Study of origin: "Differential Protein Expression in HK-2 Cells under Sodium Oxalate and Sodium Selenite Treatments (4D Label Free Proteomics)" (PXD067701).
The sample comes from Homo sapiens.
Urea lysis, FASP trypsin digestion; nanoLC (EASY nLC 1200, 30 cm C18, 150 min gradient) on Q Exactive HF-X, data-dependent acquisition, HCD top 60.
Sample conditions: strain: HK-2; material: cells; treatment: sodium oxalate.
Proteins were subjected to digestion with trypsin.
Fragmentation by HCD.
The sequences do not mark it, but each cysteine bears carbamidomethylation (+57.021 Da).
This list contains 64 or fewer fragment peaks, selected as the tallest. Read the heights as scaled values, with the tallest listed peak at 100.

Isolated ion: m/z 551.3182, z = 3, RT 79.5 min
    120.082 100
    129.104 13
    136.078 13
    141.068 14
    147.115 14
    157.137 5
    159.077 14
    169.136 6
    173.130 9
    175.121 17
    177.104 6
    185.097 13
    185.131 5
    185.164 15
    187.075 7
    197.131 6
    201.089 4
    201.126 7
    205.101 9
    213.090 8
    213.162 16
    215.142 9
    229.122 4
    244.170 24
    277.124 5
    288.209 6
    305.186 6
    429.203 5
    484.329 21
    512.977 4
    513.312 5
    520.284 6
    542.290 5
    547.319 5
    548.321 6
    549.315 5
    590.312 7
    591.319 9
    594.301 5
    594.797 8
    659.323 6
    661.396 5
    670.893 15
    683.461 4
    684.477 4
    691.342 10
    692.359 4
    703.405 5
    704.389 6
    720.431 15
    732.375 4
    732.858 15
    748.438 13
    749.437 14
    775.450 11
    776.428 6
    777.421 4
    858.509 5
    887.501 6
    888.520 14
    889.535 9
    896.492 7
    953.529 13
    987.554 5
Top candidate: DPVLRPGILGNFEPK
Confidence: 0.80
Neutral mass: 1650.933 Da
Fragment ions: {"Imm-F": 120.082, "y1-H2O": 129.104, "y1": 147.115, "a2": 185.097, "b2": 213.090, "y2": 244.170, "y14^3+": 512.977, "y14^3+ isotope": 513.312, "y4": 520.284, "y12^2+": 670.893, "y6": 691.342, "y13^2+": 720.431}